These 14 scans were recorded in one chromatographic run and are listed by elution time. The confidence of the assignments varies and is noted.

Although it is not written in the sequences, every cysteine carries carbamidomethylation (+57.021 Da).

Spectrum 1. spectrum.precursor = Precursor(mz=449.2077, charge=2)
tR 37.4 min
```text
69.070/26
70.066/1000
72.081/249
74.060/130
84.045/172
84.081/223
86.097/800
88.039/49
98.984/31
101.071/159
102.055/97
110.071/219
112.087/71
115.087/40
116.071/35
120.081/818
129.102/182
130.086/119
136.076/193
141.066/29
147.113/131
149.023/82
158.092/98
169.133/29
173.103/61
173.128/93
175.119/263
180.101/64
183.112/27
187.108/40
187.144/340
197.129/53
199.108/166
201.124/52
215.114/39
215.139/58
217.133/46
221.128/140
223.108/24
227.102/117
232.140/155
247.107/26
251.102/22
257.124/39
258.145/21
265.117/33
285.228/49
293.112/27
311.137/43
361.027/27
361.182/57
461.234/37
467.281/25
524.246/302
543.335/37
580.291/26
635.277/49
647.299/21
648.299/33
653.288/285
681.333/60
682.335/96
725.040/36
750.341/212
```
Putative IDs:
* FPEYEGR [almost certain, 99%]
Precursor mass error: -2.2 ppm
Precursor neutral mass: 896.401 Da
Assignments:
m/z 175.119: y1
m/z 232.140: y2
m/z 361.182: y3
m/z 524.246: y4
m/z 653.288: y5
m/z 750.341: y6
m/z 158.092: y1-17
m/z 215.114: y2-17
m/z 635.277: y5-18
m/z 217.133: a2
m/z 199.108: PE-28 internal
m/z 227.102: PE internal
m/z 265.117: EY-28 internal
m/z 293.112: EY internal
m/z 70.066: immonium P
m/z 84.045: immonium E-18
m/z 102.055: immonium E
m/z 112.087: immonium R-17
m/z 120.081: immonium F
m/z 136.076: immonium Y

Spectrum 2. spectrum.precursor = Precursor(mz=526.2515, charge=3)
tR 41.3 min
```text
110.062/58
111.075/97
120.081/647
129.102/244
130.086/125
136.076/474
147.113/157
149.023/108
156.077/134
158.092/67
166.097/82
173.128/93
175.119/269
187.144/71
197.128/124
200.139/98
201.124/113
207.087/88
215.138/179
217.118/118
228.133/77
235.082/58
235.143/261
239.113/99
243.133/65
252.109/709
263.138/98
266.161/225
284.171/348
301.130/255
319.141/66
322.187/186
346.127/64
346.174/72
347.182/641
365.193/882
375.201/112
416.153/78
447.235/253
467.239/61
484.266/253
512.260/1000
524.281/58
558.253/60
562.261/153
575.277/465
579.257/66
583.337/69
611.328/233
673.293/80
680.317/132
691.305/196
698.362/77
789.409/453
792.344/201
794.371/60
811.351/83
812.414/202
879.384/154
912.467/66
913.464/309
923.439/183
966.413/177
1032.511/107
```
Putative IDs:
* HNLFVSSTEDYHK [almost certain, 99%]
Precursor mass error: +0.6 ppm
Precursor neutral mass: 1575.733 Da
Assignments:
m/z 147.113: y1
m/z 284.171: y2
m/z 447.235: y3
m/z 562.261: y4
m/z 691.305: y5
m/z 792.344: y6
m/z 879.384: y7
m/z 966.413: y8
m/z 252.109: b2
m/z 365.193: b3
m/z 512.260: b4
m/z 611.328: b5
m/z 698.362: b6
m/z 129.102: y1-18
m/z 130.086: y1-17
m/z 266.161: y2-18
m/z 673.293: y5-18
m/z 235.082: b2-17
m/z 347.182: b3-18
m/z 484.266: a4
m/z 583.337: a5
m/z 200.139: NL-28 internal
m/z 228.133: NL internal
m/z 301.130: YH internal
m/z 346.127: TED internal
m/z 375.201: NLF internal
m/z 416.153: DYH internal
m/z 120.081: immonium F
m/z 136.076: immonium Y

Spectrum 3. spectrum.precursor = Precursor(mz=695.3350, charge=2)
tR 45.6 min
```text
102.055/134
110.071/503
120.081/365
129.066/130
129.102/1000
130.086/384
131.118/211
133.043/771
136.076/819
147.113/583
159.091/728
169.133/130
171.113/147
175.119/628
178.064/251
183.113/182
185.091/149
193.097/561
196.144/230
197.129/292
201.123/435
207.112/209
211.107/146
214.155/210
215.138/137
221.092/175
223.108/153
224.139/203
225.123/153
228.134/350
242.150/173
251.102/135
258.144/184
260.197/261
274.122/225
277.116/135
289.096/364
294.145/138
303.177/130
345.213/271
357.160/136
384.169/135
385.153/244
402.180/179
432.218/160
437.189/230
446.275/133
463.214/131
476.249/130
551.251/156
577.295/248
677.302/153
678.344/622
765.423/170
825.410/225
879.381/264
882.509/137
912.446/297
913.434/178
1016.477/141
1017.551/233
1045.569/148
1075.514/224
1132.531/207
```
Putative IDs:
* LNSPVCTQVDEK [highly likely, 90%]
Precursor mass error: -3.7 ppm
Precursor neutral mass: 1388.655 Da
Assignments:
m/z 147.113: y1
m/z 879.381: y7
m/z 1075.514: y9
m/z 228.134: b2
m/z 129.102: y1-18
m/z 130.086: y1-17
m/z 258.144: y2-18
m/z 211.107: b2-17
m/z 102.055: immonium E
m/z 133.043: immonium C(cam)

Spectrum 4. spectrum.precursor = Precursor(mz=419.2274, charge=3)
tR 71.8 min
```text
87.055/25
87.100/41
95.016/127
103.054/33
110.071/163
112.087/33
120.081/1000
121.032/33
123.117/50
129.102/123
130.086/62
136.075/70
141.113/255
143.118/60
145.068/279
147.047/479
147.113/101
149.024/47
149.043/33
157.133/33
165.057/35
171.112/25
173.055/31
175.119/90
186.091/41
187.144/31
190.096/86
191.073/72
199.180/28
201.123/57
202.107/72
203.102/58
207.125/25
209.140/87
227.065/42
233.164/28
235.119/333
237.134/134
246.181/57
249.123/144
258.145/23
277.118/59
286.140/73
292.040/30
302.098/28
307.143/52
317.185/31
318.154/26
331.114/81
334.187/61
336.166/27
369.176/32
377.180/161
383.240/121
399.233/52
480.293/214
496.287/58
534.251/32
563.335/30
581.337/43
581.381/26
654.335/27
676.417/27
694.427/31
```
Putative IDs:
* FEDGLLTPHVK [almost certain, 99%]
Precursor mass error: -0.4 ppm
Precursor neutral mass: 1254.660 Da
Assignments:
m/z 147.113: y1
m/z 246.181: y2
m/z 383.240: y3
m/z 480.293: y4
m/z 581.337: y5
m/z 694.427: y6
m/z 277.118: b2
m/z 129.102: y1-18
m/z 130.086: y1-17
m/z 563.335: y5-18
m/z 676.417: y6-18
m/z 249.123: a2
m/z 286.140: DGL internal
m/z 302.098: EDG internal
m/z 318.154: TPH-18 internal
m/z 334.187: PHV internal
m/z 336.166: TPH internal
m/z 110.071: immonium H
m/z 120.081: immonium F

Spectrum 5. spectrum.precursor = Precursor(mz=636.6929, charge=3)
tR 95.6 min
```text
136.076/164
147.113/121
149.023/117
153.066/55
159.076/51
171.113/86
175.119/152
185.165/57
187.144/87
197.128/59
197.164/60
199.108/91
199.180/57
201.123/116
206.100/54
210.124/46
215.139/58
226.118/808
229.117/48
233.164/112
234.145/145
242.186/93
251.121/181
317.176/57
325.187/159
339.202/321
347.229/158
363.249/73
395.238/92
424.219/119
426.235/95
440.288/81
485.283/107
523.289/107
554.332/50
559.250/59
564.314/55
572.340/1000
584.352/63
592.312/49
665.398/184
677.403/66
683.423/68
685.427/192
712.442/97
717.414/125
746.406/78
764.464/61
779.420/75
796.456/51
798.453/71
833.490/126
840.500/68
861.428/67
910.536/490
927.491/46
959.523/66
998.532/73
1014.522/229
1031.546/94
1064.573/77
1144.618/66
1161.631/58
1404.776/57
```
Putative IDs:
* KIPTPQVSM(+15.99)PQIPQISK [almost certain, 99%]
Precursor mass error: +1.0 ppm
Precursor neutral mass: 1907.057 Da
Assignments:
m/z 147.113: y1
m/z 234.145: y2
m/z 347.229: y3
m/z 572.340: y5
m/z 685.427: y6
m/z 910.536: y8
m/z 242.186: b2
m/z 440.288: b4
m/z 665.398: b6
m/z 764.464: b7
m/z 998.532: b9
m/z 554.332: y5-18
m/z 796.456: y7-17
m/z 1404.776: y13-64
m/z 833.490: b8-18
m/z 325.187: PQV internal
m/z 339.202: PQI internal
m/z 424.219: PTPQ internal
m/z 426.235: TPQV internal
m/z 523.289: PTPQV internal
m/z 564.314: PQIPQ internal

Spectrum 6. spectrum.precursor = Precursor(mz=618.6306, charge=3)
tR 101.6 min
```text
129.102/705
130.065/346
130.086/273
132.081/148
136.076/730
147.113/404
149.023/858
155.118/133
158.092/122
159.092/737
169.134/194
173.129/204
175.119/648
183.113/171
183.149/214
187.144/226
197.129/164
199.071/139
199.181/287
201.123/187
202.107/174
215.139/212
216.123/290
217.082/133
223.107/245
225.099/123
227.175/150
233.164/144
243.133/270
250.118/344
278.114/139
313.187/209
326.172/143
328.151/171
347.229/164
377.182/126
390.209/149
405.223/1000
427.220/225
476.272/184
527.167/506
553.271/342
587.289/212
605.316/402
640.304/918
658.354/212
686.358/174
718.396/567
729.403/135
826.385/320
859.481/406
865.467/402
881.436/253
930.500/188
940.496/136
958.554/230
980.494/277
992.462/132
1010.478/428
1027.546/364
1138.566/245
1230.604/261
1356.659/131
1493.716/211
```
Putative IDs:
* KMPTEVLNDWSYNTR [almost certain, 99%]
Precursor mass error: -4.2 ppm
Precursor neutral mass: 1852.870 Da
Assignments:
m/z 175.119: y1
m/z 390.209: y3
m/z 553.271: y4
m/z 640.304: y5
m/z 826.385: y6
m/z 587.289: b5
m/z 686.358: b6
m/z 158.092: y1-17
m/z 328.151: PTE internal
m/z 427.220: PTEV internal
m/z 136.076: immonium Y
m/z 159.092: immonium W

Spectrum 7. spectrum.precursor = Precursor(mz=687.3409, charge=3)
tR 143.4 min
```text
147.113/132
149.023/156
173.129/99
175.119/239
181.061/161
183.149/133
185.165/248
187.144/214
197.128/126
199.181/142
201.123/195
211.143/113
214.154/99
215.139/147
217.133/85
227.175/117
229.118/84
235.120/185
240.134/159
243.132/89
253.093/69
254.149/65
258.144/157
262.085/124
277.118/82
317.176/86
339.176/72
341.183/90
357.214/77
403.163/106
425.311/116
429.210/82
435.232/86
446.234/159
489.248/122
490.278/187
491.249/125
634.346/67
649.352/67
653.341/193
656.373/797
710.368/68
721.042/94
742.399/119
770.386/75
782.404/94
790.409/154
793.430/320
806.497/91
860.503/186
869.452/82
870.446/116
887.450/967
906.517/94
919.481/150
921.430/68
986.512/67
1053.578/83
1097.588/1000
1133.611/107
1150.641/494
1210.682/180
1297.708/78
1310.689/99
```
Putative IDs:
* NM(+15.99)CIEVFPFLHPIPSSR [almost certain, 99%]
Precursor mass error: -0.5 ppm
Precursor neutral mass: 2059.001 Da
Assignments:
m/z 175.119: y1
m/z 446.234: y4
m/z 656.373: y6
m/z 793.430: y7
m/z 906.517: y8
m/z 1053.578: y9
m/z 1150.641: y10
m/z 1297.708: y11
m/z 649.352: y11^2
m/z 262.085: b2
m/z 429.210: y4-17
m/z 1133.611: y10-17
m/z 403.163: CIE internal

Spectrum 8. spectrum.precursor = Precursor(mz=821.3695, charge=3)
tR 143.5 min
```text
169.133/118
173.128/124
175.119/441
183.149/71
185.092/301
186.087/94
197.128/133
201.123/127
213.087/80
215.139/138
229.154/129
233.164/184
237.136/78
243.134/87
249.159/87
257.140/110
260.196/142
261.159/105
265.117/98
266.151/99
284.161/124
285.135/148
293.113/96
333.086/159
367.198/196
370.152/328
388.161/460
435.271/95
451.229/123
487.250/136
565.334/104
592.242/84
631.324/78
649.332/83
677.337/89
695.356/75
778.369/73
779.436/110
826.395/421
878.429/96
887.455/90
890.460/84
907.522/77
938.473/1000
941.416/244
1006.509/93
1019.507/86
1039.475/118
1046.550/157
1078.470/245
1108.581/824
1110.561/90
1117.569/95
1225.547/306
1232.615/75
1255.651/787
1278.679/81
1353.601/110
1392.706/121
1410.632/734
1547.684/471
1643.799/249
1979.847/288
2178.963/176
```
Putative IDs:
* SPVTVCGDVHGQFHDMMELFR [almost certain, 99%]
Precursor mass error: -4.5 ppm
Precursor neutral mass: 2461.087 Da
Assignments:
m/z 175.119: y1
m/z 435.271: y3
m/z 695.356: y5
m/z 826.395: y6
m/z 941.416: y7
m/z 1078.470: y8
m/z 1225.547: y9
m/z 1353.601: y10
m/z 1410.632: y11
m/z 1547.684: y12
m/z 2178.963: y18
m/z 185.092: b2
m/z 284.161: b3
m/z 677.337: y5-18
m/z 266.151: b3-18
m/z 367.198: b4-18
m/z 333.086: CGD internal

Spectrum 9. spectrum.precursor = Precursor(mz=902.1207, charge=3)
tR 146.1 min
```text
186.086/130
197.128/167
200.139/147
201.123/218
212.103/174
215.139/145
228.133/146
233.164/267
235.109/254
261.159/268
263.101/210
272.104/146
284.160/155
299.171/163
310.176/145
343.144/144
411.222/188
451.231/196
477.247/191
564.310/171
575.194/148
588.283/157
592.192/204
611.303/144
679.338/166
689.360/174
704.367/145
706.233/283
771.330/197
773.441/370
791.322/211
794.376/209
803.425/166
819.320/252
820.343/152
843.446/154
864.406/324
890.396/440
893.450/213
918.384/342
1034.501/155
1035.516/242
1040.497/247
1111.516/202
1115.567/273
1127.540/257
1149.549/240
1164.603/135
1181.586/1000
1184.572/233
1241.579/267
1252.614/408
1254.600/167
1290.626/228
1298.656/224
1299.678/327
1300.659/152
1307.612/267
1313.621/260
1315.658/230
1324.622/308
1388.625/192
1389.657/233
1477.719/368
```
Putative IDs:
* MGTAQVANIAASISHAPTIVCAETYK [highly likely, 90%]
Precursor mass error: +1.6 ppm
Precursor neutral mass: 2703.340 Da
Assignments:
m/z 310.176: y2
m/z 411.222: y3
m/z 611.303: y5
m/z 771.330: y6
m/z 1181.586: y10
m/z 1252.614: y11
m/z 1389.657: y12
m/z 588.283: b6
m/z 1115.567: b12
m/z 1315.658: b14
m/z 272.104: b3-18
m/z 343.144: b4-18
m/z 1298.656: b14-17
m/z 299.171: AQV internal

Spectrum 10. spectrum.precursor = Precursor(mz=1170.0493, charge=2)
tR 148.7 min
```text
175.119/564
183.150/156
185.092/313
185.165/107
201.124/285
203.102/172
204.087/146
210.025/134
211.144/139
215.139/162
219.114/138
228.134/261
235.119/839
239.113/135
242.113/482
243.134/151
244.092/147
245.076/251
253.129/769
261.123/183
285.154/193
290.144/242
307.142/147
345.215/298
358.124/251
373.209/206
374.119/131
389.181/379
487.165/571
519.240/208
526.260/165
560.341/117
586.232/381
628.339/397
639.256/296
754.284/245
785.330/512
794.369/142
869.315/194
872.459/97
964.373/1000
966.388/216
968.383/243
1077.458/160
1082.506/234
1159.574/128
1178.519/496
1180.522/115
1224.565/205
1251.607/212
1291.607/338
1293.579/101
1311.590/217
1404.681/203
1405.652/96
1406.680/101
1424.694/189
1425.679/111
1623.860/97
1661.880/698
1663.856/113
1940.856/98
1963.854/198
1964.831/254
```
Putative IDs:
* VQGIYENMLITIPAGSCSDDR [highly likely, 90%]
Precursor mass error: -4.0 ppm
Precursor neutral mass: 2338.084 Da
Assignments:
m/z 175.119: y1
m/z 290.144: y2
m/z 964.373: y9
m/z 1077.458: y10
m/z 1178.519: y11
m/z 1291.607: y12
m/z 1404.681: y13
m/z 228.134: b2
m/z 285.154: b3

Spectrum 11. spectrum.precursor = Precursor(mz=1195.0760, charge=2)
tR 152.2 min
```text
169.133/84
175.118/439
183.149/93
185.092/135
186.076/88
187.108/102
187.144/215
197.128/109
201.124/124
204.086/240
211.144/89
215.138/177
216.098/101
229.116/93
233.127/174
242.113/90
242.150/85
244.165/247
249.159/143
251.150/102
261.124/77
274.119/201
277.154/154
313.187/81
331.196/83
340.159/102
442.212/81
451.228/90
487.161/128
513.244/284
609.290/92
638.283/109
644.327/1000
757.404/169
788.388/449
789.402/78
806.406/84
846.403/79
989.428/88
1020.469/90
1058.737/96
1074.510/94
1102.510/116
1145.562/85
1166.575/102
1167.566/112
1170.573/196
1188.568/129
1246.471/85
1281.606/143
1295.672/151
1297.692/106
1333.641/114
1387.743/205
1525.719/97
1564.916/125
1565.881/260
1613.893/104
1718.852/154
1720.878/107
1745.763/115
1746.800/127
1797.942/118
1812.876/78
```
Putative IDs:
* SVSWALGYMLDQSGHLPSESPK [highly likely, 90%]
Precursor mass error: -1.9 ppm
Precursor neutral mass: 2388.137 Da
Assignments:
m/z 244.165: y2
m/z 331.196: y3
m/z 644.327: y6
m/z 757.404: y7
m/z 1166.575: y11
m/z 1281.606: y12
m/z 1525.719: y14
m/z 187.108: b2
m/z 313.187: y3-18
m/z 442.212: b4-18
m/z 513.244: b5-18
m/z 846.403: b8-18
m/z 242.150: ALG internal

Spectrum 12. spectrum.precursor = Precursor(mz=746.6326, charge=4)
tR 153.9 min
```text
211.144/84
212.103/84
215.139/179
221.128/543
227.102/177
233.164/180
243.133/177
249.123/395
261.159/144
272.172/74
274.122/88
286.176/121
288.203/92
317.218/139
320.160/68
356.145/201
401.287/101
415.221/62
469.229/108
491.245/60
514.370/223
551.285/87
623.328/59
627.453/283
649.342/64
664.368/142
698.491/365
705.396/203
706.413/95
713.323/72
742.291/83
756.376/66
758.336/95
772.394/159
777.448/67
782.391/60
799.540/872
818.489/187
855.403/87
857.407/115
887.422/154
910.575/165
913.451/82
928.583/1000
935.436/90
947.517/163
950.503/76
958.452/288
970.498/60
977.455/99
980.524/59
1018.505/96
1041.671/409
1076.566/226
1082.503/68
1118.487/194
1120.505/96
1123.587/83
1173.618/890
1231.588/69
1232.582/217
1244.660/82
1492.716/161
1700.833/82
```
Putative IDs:
* LPPNIEIIAATMSKTKQYEICCQFK [about even, 60%]
* other [about even, 40%]
Precursor neutral mass: 2982.501 Da
Assignments:
m/z 742.291: y5
m/z 211.144: b2
m/z 664.368: b6
m/z 777.448: b7

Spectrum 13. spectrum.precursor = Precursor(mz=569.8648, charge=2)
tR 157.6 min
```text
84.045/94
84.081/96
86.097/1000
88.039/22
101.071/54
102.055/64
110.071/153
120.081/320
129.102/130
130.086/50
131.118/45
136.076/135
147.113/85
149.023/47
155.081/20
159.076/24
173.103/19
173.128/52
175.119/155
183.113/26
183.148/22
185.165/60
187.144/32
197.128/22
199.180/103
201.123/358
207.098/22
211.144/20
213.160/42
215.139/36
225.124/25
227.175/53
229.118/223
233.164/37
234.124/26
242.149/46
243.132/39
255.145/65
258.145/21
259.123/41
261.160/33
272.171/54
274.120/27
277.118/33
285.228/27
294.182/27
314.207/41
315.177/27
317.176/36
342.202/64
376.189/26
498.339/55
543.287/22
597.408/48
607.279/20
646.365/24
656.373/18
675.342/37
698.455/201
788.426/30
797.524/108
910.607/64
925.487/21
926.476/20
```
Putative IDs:
* DILVTVLLPR [almost certain, 99%]
Precursor mass error: +2.5 ppm
Precursor neutral mass: 1137.715 Da
Assignments:
m/z 175.119: y1
m/z 272.171: y2
m/z 498.339: y4
m/z 597.408: y5
m/z 698.455: y6
m/z 797.524: y7
m/z 910.607: y8
m/z 229.118: b2
m/z 342.202: b3
m/z 255.145: y2-17
m/z 88.039: a1
m/z 201.123: a2
m/z 314.207: a3
m/z 183.148: LP-28 internal
m/z 185.165: LV-28 internal
m/z 199.180: IL-28 internal
m/z 211.144: LP internal
m/z 213.160: LV internal
m/z 227.175: IL internal
m/z 86.097: immonium L/I

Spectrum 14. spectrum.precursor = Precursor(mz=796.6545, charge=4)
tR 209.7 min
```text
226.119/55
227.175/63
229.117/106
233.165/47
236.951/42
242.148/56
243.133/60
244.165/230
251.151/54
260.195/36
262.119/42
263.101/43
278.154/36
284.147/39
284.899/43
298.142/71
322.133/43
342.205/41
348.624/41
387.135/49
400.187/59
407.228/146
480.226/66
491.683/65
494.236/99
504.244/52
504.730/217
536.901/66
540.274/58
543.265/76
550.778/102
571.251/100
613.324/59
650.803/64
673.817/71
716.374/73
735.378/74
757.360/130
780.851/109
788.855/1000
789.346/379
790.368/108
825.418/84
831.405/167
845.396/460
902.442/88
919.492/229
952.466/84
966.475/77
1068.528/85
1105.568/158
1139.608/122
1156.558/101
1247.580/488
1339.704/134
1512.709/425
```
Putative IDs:
* RLDTSGHGYLM(+15.99)VDDILEIGTSLFNIYPK [highly likely, 90%]
Precursor mass error: -2.2 ppm
Precursor neutral mass: 3182.589 Da
Assignments:
m/z 244.165: y2
m/z 407.228: y3
m/z 1139.608: y10
m/z 919.492: y16^2
m/z 494.236: b9^2
m/z 550.778: b10^2
m/z 1247.580: b11
m/z 788.855: b14^2
m/z 845.396: b15^2
m/z 1512.709: b14-64
m/z 227.175: IL internal
m/z 229.117: LD internal
m/z 243.133: LE internal
m/z 262.119: FN internal
m/z 342.205: DIL internal

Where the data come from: The biological material was derived from Schistosoma mansoni. The sample: material: male head; time: adult, 45 days after mouse infection; sex: male. Peptides were produced with trypsin as the protease.